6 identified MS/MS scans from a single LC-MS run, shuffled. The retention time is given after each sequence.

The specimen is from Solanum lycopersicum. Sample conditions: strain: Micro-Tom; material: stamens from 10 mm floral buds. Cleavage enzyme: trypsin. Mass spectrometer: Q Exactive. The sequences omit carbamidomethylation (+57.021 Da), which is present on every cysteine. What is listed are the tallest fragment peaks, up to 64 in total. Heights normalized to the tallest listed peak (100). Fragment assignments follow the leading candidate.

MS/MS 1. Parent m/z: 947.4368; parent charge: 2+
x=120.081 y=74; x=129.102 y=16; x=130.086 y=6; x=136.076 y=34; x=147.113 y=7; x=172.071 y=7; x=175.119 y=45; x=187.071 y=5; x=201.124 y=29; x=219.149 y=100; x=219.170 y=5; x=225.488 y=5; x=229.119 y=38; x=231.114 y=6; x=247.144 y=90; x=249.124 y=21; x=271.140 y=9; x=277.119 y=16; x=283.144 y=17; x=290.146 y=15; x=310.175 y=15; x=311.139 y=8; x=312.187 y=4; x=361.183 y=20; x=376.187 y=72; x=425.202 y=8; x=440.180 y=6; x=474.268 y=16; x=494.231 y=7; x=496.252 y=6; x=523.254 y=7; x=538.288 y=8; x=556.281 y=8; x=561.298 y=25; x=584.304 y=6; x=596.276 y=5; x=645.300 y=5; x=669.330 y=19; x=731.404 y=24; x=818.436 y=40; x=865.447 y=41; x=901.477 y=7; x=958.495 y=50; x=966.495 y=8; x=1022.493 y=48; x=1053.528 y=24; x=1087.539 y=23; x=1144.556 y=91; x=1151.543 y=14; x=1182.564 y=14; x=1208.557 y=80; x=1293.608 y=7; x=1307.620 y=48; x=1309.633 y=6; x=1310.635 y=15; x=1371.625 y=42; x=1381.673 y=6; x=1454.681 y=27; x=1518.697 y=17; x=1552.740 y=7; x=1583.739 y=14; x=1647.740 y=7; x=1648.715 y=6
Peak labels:
- 219.149: a2
- 1144.556: y12-CH4SO
- 247.144: b2
- 1208.557: y12
- 120.081: imm F
- 376.187: b3
- 958.495: y10-CH4SO
- 1022.493: y10
- 1307.620: y13-CH4SO
- 175.119: y1
- 1371.625: y13
- 818.436: y8
- 136.076: imm Y
- 201.124: int(LS)
- 1454.681: y14-CH4SO
- 561.298: y5
- 731.404: y7
- 1087.539: y11-CH4SO
- 249.124: int(EF-CO)
- 361.183: y3
- 283.144: int(FY-CO)
- 1518.697: y14
- 474.268: y4
- 277.119: int(EF)
- 290.146: y2
- 1583.739: y15-CH4SO
- 1151.543: y11
- 311.139: int(FY)
- 523.254: b4
- 901.477: y9-CH4SO
- 1647.740: y15
- 440.180: int(EFY)
- 187.071: int(GE)
Top hit: FVEFYGEGM(ox)SGLSLADR (secure)
Likely interfering peptide: DLIGNAQESTPVMLDYK, charge 2, m/z 947.47; its peaks: y1 147.113, b2 229.119, y2 310.175, y3 425.202, y4 538.288, b6 584.304, y5 669.330, y7 865.447, y8 966.495, y9 1053.528, y10 1182.564, y11 1310.635, y12 1381.673, y14 1552.740
Recorded at 75.9 min

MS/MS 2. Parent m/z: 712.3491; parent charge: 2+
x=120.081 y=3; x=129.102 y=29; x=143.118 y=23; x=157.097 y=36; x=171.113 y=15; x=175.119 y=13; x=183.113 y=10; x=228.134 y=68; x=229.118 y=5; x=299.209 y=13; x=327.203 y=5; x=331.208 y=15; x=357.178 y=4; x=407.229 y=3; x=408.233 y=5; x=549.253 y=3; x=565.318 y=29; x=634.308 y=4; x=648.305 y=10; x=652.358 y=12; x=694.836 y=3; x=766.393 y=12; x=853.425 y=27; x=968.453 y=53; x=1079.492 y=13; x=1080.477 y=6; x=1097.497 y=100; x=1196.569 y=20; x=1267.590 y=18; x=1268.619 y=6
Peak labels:
- 1097.497: y10
- 228.134: b3
- 968.453: y9
- 157.097: b2
- 565.318: y5
- 129.102: a2
- 853.425: y8
- 143.118: int(VA-CO)
- 1196.569: y11
- 1267.590: y12
- 331.208: y3
- 171.113: int(VA)
- 1079.492: y10-H2O
- 299.209: a4
- 175.119: y1
- 652.358: y6
- 766.393: y7
- 1080.477: y10-NH3
- 327.203: b4
- 229.118: int(VE)
- 634.308: y12++
- 549.253: y10++
Top hit: GVAVEDSNSPHGVR (secure)
Recorded at 27.8 min

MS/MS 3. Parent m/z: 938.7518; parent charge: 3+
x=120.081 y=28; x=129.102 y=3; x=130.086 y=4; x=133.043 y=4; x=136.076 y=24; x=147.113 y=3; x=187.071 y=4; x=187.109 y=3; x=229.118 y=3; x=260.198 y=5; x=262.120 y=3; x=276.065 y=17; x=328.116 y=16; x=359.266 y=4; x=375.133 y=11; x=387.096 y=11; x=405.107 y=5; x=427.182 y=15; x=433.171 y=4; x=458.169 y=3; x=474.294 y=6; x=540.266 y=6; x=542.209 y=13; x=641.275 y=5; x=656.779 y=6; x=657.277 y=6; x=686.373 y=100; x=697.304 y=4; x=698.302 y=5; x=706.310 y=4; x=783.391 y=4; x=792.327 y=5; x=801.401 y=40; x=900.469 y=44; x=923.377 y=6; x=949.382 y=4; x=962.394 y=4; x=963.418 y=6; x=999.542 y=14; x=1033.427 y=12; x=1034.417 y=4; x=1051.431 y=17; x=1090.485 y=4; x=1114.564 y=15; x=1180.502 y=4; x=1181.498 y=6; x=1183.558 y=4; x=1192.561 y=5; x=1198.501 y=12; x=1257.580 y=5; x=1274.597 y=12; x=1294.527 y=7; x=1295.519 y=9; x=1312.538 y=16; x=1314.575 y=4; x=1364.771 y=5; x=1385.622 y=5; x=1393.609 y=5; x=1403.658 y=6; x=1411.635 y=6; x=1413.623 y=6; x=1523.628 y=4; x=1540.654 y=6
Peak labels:
- 686.373: y6
- 900.469: y8
- 801.401: y7
- 120.081: imm F
- 136.076: imm Y
- 276.065: int(CD)
- 1051.431: b10
- 328.116: int(DPD)
- 1312.538: b12
- 427.182: int(VDPD)
- 1114.564: y10
- 999.542: y9
- 1033.427: b10-H2O
- 1274.597: y11
- 1198.501: b11
- 387.096: int(ECD-H2O)
- 375.133: int(CDV)
- 1295.519: b12-NH3
- 1294.527: b12-H2O
- 540.266: int(PDDVL)
- 1540.654: b14
- 657.277: b12++ isotope
- 656.779: b12++
- 474.294: y4
- 923.377: b8
- 1393.609: b13-H2O
- 1385.622: y12-H2O
- 260.198: y2
- 792.327: b7
- 405.107: int(ECD)
- 1257.580: y11-NH3
- 133.043: imm C(cam)
- 1523.628: b14-NH3
- 697.304: b13-H2O++
- 130.086: y1-NH3
- 962.394: b9-H2O
- 949.382: b17-NH3++
- 1180.502: b11-H2O
- 433.171: b4-H2O
- 187.071: b2
- 359.266: y3
- 706.310: b13++
- 783.391: y7-H2O
- 262.120: int(FN)
- 229.118: int(VE)
- 129.102: y1-H2O
- 147.113: y1
Top hit: EGYTGFHMGAFNVECDVVDPDDVLK (secure)
Recorded at 90.6 min

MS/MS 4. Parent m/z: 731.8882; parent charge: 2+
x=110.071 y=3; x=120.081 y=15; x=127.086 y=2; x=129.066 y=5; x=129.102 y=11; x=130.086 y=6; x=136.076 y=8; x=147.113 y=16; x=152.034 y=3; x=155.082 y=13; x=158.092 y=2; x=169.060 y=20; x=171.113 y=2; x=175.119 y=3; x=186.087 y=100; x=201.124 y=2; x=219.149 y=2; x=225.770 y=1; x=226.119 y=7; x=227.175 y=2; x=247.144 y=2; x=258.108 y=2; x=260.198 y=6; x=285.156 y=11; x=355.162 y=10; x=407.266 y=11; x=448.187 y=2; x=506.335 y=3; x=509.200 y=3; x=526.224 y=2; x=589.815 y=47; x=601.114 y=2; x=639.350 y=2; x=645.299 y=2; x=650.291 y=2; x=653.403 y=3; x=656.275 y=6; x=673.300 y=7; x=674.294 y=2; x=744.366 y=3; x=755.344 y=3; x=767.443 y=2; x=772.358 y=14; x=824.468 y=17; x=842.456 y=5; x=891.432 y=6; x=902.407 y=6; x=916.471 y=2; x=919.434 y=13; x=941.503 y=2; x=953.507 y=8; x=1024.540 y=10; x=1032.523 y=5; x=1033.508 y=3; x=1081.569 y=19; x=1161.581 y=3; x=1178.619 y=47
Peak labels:
- 186.087: b2
- 589.815: y11++
- 1178.619: y11
- 169.060: b2-NH3
- 1081.569: y10
- 824.468: y7
- 147.113: y1
- 120.081: imm F
- 155.082: int(PG)
- 129.102: y1-H2O
- 407.266: y3
- 285.156: b3
- 355.162: int(PGAE)
- 1024.540: y9
- 953.507: y8
- 226.119: int(PGA)
- 130.086: y1-NH3
- 260.198: y2
- 129.066: int(GA)
- 653.403: y5
- 506.335: y4
- 767.443: y6
- 127.086: int(PG-CO)
- 158.092: a2
- 639.350: y12++
- 526.224: int(PGAEGN)
- 247.144: int(FV)
- 219.149: int(FV-CO)
- 258.108: int(GAE)
Top hit: GQVPGAEGNFVFIK (secure)
Recorded at 73.0 min

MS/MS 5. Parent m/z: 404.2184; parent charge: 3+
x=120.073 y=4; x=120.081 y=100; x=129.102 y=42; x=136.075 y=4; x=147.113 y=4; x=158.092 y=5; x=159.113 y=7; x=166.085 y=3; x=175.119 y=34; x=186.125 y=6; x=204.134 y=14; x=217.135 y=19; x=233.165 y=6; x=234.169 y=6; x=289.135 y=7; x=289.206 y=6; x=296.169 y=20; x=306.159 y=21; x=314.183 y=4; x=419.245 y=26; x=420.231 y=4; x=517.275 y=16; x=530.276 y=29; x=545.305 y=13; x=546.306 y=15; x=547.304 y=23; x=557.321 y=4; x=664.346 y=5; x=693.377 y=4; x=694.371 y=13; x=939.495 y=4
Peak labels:
- 120.081: imm F
- 175.119: y1
- 530.276: y4-NH3
- 419.245: y3
- 547.304: y4
- 306.159: y2
- 517.275: b5
- 694.371: y5
- 289.135: y2-NH3
- 186.125: int(GK)
- 158.092: y1-NH3
- 664.346: b6
Top hit: SGKPFFQIMR (secure)
Recorded at 64.4 min

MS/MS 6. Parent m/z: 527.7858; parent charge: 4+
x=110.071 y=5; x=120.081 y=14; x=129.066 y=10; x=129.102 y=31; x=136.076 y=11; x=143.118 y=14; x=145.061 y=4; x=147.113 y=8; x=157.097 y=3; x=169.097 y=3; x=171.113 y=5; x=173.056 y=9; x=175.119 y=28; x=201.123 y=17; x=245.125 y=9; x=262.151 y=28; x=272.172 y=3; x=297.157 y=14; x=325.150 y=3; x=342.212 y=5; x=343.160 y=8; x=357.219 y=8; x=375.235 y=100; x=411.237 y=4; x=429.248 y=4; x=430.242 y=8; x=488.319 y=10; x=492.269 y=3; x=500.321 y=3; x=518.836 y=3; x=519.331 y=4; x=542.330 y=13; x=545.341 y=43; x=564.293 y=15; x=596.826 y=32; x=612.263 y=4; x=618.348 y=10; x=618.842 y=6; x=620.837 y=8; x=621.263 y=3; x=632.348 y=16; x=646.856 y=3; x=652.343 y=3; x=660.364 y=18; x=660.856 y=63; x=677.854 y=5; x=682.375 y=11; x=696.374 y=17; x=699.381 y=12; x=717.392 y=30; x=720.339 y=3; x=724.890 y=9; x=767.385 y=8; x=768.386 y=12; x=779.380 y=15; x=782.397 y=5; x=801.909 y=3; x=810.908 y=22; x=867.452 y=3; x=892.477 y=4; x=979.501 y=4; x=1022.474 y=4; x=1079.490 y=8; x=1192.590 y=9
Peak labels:
- 375.235: y3
- 660.856: b15++
- 545.341: y5
- 596.826: b13++
- 129.102: int(GV-CO)
- 717.392: y7
- 262.151: y2
- 175.119: y1
- 810.908: b19++
- 660.364: y6
- 201.123: int(SL)
- 696.374: b16++
- 632.348: b14++
- 143.118: int(GI-CO)
- 542.330: b6
- 699.381: y7-H2O
- 129.066: int(GA)
- 488.319: y4
- 173.056: int(GD)
- 724.890: b17++
- 245.125: y2-NH3
- 343.160: int(GDGI)
- 782.397: b18++
- 171.113: int(GI)
- 342.212: b4
- 429.248: b5
- 145.061: int(GD-CO)
- 411.237: b5-H2O
- 801.909: b19-H2O++
- 157.097: int(GV)
- 652.343: b15-NH3++
- 867.452: b20++
- 169.097: b2-NH3
Top hit: KGGVSLPDRPGAGAGAGDGILSR (secure)
Recorded at 53.2 min